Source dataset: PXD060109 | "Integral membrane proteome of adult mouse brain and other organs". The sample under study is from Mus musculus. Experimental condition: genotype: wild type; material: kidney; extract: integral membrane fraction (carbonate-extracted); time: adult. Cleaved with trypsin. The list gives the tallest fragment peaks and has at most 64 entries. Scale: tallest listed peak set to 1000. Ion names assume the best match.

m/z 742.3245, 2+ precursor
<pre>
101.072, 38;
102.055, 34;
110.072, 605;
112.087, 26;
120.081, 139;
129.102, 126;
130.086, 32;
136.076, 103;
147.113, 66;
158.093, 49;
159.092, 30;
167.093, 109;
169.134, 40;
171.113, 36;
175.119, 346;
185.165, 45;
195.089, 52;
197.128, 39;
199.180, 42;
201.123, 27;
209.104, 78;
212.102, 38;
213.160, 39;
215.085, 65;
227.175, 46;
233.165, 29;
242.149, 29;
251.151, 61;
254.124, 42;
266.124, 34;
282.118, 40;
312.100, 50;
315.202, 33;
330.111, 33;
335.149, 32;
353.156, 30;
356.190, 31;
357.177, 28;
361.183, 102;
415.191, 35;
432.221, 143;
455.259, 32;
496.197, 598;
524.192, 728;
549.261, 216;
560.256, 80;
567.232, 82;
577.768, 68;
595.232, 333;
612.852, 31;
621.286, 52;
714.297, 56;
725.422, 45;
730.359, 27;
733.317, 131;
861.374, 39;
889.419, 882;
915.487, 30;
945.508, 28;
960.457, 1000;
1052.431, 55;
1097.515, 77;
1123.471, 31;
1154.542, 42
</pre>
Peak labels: 102.055 (imm E) | 110.072 (imm H) | 112.087 (imm R-NH3) | 120.081 (imm F) | 136.076 (imm Y) | 158.093 (y1-NH3) | 167.093 (int. GH-CO) | 175.119 (y1) | 195.089 (int. GH) | 209.104 (int. HA) | 215.085 (a2) | 266.124 (int. GHA) | 282.118 (int. SGH) | 312.100 (b3-H2O) | 330.111 (b3) | 353.156 (int. SGHA) | 361.183 (y3) | 415.191 (y4-NH3) | 432.221 (y4) | 496.197 (a5) | 524.192 (b5) | 549.261 (y9²⁺) | 567.232 (a6) | 577.768 (y10²⁺) | 595.232 (b6) | 621.286 (y11²⁺) | 733.317 (precursor-H2O²⁺) | 889.419 (y7) | 960.457 (y8) | 1052.431 (b9) | 1097.515 (y9) | 1123.471 (b10) | 1154.542 (y10)
Peptide call: C[Pyro-carbamidomethyl]VSGHAFFYAGER
Chance of being right: 75%
Neutral mass: 1482.634 Da